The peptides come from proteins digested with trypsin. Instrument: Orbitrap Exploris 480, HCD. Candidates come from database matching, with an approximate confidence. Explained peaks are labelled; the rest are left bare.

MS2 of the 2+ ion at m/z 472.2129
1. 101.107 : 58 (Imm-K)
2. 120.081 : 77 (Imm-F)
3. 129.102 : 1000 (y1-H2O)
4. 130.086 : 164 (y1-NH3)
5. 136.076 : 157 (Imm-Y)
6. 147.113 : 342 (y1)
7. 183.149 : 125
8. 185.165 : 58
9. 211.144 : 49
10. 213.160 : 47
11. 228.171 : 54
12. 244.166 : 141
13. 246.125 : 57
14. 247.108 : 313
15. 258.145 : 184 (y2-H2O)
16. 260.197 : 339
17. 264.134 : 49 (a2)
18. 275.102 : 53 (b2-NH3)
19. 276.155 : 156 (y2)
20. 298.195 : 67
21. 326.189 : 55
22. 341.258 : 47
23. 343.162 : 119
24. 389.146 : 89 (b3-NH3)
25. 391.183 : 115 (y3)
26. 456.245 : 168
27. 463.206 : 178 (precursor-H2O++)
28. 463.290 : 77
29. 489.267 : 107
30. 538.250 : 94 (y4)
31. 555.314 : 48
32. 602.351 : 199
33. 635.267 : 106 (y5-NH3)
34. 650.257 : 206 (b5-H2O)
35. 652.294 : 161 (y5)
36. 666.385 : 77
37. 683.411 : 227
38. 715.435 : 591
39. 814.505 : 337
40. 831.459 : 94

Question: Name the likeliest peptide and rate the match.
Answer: {"QYNFDEK": "99%"}

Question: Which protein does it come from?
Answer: TonB-dependent receptor plug (Celly_2491, F0RI27, Cellulophaga lytica), residues 572 to 578.